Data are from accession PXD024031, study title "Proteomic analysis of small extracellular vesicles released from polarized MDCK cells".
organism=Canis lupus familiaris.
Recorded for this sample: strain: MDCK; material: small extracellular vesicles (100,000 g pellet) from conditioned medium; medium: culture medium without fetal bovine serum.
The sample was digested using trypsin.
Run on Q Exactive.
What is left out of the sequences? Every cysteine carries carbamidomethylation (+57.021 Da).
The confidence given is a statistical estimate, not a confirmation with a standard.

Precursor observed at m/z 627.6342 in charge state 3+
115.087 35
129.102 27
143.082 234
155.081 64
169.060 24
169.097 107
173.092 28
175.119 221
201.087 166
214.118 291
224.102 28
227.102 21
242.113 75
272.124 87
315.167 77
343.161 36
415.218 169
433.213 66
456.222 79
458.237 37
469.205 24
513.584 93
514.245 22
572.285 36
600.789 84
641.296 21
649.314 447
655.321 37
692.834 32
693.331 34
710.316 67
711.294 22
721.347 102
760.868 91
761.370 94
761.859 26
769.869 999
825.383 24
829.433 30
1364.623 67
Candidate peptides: {"AAAEPGSPGGAADSGARPADR": "almost certain, 99%"}
Chemical formula: C75H121N27O30
Theoretical neutral mass: 1879.8773 Da
Mass error: +1.9 ppm
Share of listed intensity explained: 87%
Protein: MYB binding protein 1a (MYBBP1A, A0A8C0RN57)
Position in protein: 8-28
Organism: Canis lupus
Stretches of unproven order: G10-D13, S14-R17, A19-D20
Labelled peaks:
115.087 35 a2
129.102 27 unknown
143.082 234 b2
155.081 64 internal PG
169.060 24 unknown
169.097 107 internal PA
173.092 28 internal AE-CO
175.119 221 y1
201.087 166 internal AE
214.118 291 b3
224.102 28 internal PGS-H2O
227.102 21 internal EP
242.113 75 internal PGS
272.124 87 internal AAE
315.167 77 a4
343.161 36 b4
415.218 169 y8^2
433.213 66 unknown
456.222 79 unknown
458.237 37 y4
469.205 24 internal PGGAAD
513.584 93 unknown
514.245 22 unknown
572.285 36 y12^2
600.789 84 y13^2
641.296 21 unknown
649.314 447 y14^2
655.321 37 unknown
692.834 32 y15^2
693.331 34 y15^2+i
710.316 67 unknown
711.294 22 unknown
721.347 102 y16^2
760.868 91 b18^2
761.370 94 b18^2+i
761.859 26 unknown
769.869 999 y17^2
825.383 24 y18-H2O^2
829.433 30 y8
1364.623 67 unknown